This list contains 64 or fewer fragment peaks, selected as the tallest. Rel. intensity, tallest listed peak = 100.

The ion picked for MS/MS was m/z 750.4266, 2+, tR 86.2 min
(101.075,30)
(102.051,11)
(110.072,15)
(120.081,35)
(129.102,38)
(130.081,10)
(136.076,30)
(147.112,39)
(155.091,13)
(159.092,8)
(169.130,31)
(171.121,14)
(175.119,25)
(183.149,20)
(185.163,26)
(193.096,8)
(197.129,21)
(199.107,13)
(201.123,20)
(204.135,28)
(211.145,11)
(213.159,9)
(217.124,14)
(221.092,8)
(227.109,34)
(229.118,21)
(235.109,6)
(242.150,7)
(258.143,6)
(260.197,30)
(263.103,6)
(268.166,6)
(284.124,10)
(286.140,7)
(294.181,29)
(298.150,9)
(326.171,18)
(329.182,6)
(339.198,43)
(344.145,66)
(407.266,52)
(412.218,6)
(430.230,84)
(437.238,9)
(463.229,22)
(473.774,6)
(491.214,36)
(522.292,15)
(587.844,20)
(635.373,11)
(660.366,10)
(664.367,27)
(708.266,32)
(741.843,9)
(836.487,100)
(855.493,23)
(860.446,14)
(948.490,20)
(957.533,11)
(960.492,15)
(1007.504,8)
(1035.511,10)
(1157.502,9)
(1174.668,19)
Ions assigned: y1 +K 147.112 | y2 +G 204.135 | y4 +PE 430.230 | y8 836.487 | y11^2+ +PIQ 587.844 | b2 +VP 197.129 | b3 +E 326.171 | b6 +PIQ 664.367 | b9 +PPV 957.533 | y1-18 129.102 | y4-18 412.218 | y9-18^2+ 473.774 | internal-PEG 284.124 | internal-PPV 294.181 | internal-PPVI 407.266 | internal-PEPI 437.238
Ranking: {"VPEPIQPPVIPEGK": "99%"}
PTMs: none
Error: -0.6 ppm
Intensity explained: 37%
Cleavages seen: 7 of 13
Protein match: ABI family member 3 (ABI3, A0A8V0ZXU1)
Taxon: Gallus gallus
Observed mass: 1498.839 Da
Order taken from the database: V1-P2, P4-Q6, P7-V9, P11-E12

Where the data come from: organism=Gallus gallus. enzyme=trypsin. The peptides were measured on Q Exactive.